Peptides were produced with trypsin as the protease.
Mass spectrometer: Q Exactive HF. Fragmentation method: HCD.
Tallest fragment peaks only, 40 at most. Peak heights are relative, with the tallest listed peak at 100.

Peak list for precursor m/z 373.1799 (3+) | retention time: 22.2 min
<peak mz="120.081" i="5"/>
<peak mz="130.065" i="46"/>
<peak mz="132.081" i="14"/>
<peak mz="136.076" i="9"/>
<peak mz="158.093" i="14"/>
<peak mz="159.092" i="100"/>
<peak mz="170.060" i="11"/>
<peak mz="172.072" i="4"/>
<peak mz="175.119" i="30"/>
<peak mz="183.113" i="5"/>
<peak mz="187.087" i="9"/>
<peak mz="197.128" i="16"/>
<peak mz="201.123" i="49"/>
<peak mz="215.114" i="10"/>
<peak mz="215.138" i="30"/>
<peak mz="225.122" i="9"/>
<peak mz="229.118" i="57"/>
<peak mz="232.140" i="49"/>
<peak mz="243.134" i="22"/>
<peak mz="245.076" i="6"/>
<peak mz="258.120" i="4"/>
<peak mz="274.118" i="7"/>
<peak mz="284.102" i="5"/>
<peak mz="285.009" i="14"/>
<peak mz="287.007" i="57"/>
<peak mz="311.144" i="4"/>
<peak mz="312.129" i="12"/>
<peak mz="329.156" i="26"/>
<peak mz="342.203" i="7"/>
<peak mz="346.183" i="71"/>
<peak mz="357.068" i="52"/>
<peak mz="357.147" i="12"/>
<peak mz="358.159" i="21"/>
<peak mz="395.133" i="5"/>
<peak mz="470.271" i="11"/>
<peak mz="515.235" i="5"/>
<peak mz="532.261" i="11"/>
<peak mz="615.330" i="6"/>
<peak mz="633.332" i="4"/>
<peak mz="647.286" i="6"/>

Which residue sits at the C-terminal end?
Arginine, i.e. R.

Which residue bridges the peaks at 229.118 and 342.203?
The residue matching the gap of 113.085 is leucine or isoleucine (L/I), residue mass 113.084.

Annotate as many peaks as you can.
175.119 [y1], 232.140 [y2], 346.183 [y3], 532.261 [y4], 647.286 [y5], 229.118 [b2], 342.203 [b3], 158.093 [y1-NH3], 215.114 [y2-NH3], 329.156 [y3-NH3], 515.235 [y4-NH3], 258.120 [y4-NH3++], 201.123 [a2], 172.072 [int NG], 215.138 [int EL-CO], 225.122 [int EL-H2O], 243.134 [int EL], 245.076 [int ED], 358.159 [int LED], 159.092 [immonium W]

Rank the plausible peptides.
VELEDWNGR (very high)

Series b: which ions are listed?
b2 and b3.

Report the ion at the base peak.
The peak at m/z 159.092 belongs to immonium W, i.e. the immonium ion of tryptophan.

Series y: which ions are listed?
y1, y2, y3, y4 and y5.

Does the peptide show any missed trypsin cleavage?
No.